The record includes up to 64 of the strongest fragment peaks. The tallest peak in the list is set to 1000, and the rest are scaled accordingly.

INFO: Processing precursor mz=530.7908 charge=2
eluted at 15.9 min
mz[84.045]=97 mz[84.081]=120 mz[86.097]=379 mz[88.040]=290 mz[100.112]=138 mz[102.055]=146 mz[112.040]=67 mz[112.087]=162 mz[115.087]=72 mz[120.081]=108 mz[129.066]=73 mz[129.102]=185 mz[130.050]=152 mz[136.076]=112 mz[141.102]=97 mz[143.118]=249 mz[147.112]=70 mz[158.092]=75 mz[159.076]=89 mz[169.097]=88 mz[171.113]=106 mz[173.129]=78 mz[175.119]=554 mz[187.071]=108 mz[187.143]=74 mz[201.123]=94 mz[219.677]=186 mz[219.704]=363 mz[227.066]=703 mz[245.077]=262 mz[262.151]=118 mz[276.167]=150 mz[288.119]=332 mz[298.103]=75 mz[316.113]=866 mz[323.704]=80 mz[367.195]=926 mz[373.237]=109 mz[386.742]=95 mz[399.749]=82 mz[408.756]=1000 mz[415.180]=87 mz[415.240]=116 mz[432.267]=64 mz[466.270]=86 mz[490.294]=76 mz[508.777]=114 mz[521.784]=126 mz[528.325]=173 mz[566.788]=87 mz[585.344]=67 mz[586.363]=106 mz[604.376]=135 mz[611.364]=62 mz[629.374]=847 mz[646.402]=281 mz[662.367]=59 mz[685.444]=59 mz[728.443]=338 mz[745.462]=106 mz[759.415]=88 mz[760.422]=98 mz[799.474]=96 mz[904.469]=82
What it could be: {"[+42.0106]-SDAVTIRTR": 0.99}
Molecular formula: C43H77N15O16; Precursor mass error: -0.2 ppm; Explained intensity: 68%; Bond coverage: 7 of 8; Protein match: Small ribosomal subunit protein eS24A (RPS24A, P0CX31); Organism: Saccharomyces cerevisiae; Observed mass: 1059.567 Da; Order not fixed by the main ion series: T5-I6
Ions assigned:
mz,ion
86.10,Imm-L/I
88.04,Imm-D
102.06,a(1)
112.09,Imm-R-NH3
130.05,b(1)
143.12,internal AV-CO
158.09,y(1)-NH3
159.08,internal DA-CO
171.11,internal AV
173.13,internal VT-CO
175.12,y(1)
187.07,internal DA
201.12,internal VT
227.07,b(2)-H2O
245.08,b(2)
276.17,y(2)
288.12,a(3)
298.10,b(3)-H2O
316.11,b(3)
323.70,y(5)++
373.24,y(6)++
399.75,y(7)-H2O++
408.76,y(7)++
415.18,b(4)
415.24,y(3)-NH3
432.27,y(3)
466.27,y(8)++
521.78,parent-H2O++
528.33,y(4)-NH3
629.37,y(5)-NH3
646.40,y(5)
728.44,y(6)-NH3
745.46,y(6)
799.47,y(7)-NH3

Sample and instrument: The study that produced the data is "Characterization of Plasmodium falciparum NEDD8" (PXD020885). Origin (species): Saccharomyces cerevisiae. Conditions of this sample: strain: BY4741; material: anti-HA immunoprecipitate of cell lysate; genotype: rub1 deletion expressing HA-tagged yeast Rub1; treatment: anti-HA immunoprecipitation; medium: YPD; extract: in-gel tryptic digest. Enzyme: trypsin. Spectra from Q Exactive HF, fragmentation method HCD.